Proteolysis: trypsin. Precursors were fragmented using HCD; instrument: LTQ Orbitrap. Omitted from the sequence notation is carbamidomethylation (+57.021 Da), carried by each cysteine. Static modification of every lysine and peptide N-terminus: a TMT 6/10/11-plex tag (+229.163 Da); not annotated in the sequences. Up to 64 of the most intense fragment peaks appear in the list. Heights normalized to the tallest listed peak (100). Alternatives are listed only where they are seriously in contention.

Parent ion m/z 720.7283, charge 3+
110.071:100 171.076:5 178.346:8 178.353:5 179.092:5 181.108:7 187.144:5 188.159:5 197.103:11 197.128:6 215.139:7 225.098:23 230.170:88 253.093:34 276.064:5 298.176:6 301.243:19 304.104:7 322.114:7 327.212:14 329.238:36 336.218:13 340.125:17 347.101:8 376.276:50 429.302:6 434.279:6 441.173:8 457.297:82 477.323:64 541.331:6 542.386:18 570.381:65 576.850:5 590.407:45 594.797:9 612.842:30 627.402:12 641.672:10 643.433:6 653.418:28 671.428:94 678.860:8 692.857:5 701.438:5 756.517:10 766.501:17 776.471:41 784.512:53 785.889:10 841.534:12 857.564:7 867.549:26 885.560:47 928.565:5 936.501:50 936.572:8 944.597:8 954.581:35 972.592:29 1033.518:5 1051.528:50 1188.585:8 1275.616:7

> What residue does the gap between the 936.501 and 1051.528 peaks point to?
With a residue mass of 115.027, aspartate (D) matches the gap of 115.027.

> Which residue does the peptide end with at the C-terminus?
K (lysine).

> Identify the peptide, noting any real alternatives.
VQITLTSHDCGELTK
Match probability: 99%

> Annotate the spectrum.
ion	m/z
y_1	376.276
y_2	477.323
y_3	590.407
y_5	776.471
y_6	936.501
y_7	1051.528
y_8	1188.585
y_8++	594.797
y_9	1275.616
b_1	329.238
b_2	457.297
b_3	570.381
b_4	671.428
b_5	784.512
b_6	885.560
b_7	972.592
b_9++	612.842
b_10++	692.857
b_12++	785.889
y_4-H2O	701.438
y_7-H2O	1033.518
b_4-H2O	653.418
b_5-H2O	766.501
b_6-H2O	867.549
b_7-H2O	954.581
a_1	301.243
a_2	429.302
a_3	542.386
a_4	643.433
a_5	756.517
a_6	857.564
a_7	944.597
int IT-CO	187.144
int SH-CO	197.103
int IT-H2O	197.128
int IT	215.139
int SH	225.098
int HD	253.093
int DC	276.064
int SHD-H2O	322.114
int SHD	340.125
int CGE	347.101
int TSHD	441.173
Imm-H	110.071
cleaved tag	230.170